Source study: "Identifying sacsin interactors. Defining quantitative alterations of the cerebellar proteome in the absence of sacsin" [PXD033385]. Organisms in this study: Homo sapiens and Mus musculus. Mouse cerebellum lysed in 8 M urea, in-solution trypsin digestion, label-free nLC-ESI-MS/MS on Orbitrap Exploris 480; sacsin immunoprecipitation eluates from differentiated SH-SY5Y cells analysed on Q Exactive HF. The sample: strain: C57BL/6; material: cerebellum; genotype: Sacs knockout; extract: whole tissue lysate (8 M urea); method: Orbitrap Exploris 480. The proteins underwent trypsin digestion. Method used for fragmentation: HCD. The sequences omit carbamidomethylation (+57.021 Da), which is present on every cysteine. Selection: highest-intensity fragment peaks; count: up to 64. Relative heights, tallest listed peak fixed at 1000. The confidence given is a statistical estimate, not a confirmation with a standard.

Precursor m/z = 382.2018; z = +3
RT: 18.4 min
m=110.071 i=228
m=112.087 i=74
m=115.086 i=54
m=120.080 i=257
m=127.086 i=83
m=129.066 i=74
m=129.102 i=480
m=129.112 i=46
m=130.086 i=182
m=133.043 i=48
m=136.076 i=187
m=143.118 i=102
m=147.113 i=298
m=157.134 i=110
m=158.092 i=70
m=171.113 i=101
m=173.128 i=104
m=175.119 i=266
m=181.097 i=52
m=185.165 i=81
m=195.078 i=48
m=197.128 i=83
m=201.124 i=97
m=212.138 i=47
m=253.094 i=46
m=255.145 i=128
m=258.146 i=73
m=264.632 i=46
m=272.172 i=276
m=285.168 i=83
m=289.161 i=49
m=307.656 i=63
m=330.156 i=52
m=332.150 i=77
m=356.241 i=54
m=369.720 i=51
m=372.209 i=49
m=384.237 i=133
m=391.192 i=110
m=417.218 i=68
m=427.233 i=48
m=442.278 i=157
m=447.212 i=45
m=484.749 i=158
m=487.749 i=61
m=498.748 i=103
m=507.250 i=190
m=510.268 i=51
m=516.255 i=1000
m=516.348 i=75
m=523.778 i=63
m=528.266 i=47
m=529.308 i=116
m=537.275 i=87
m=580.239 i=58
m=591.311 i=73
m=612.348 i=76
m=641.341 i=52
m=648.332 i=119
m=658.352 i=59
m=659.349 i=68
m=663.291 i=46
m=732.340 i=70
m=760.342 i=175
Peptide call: LGRCESGLPR (firm, 99%)
Modifications: only the fixed ones; Formula: C46H81N17O15S; Theoretical neutral mass: 1143.5819 Da; Precursor error: +1.5 ppm; Intensity explained: 39%; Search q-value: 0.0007; Observed mass: 1143.584 Da
Matched peaks:
m=110.071 i=228 (?)
m=112.087 i=74 (immonium R-NH3)
m=115.086 i=54 (?)
m=120.080 i=257 (?)
m=127.086 i=83 (?)
m=129.066 i=74 (?)
m=129.102 i=480 (?)
m=129.112 i=46 (immonium R)
m=130.086 i=182 (?)
m=133.043 i=48 (immonium C(cam))
m=136.076 i=187 (?)
m=143.118 i=102 (a2)
m=147.113 i=298 (?)
m=157.134 i=110 (?)
m=158.092 i=70 (y1-NH3)
m=171.113 i=101 (b2)
m=173.128 i=104 (?)
m=175.119 i=266 (y1)
m=181.097 i=52 (?)
m=185.165 i=81 (?)
m=195.078 i=48 (?)
m=197.128 i=83 (?)
m=201.124 i=97 (?)
m=212.138 i=47 (?)
m=253.094 i=46 (?)
m=255.145 i=128 (y2-NH3)
m=258.146 i=73 (int. SGL)
m=264.632 i=46 (?)
m=272.172 i=276 (y2)
m=285.168 i=83 (?)
m=289.161 i=49 (?)
m=307.656 i=63 (?)
m=330.156 i=52 (?)
m=332.150 i=77 (?)
m=356.241 i=54 (?)
m=369.720 i=51 (?)
m=372.209 i=49 (?)
m=384.237 i=133 (?)
m=391.192 i=110 (?)
m=417.218 i=68 (?)
m=427.233 i=48 (?)
m=442.278 i=157 (y4)
m=447.212 i=45 (?)
m=484.749 i=158 (?)
m=487.749 i=61 (y8 2+)
m=498.748 i=103 (?)
m=507.250 i=190 (y9-H2O 2+)
m=510.268 i=51 (?)
m=516.255 i=1000 (y9 2+)
m=516.348 i=75 (?)
m=523.778 i=63 (?)
m=528.266 i=47 (?)
m=529.308 i=116 (y5)
m=537.275 i=87 (?)
m=580.239 i=58 (?)
m=591.311 i=73 (?)
m=612.348 i=76 (?)
m=641.341 i=52 (?)
m=648.332 i=119 (?)
m=658.352 i=59 (y6)
m=659.349 i=68 (?)
m=663.291 i=46 (?)
m=732.340 i=70 (?)
m=760.342 i=175 (b7)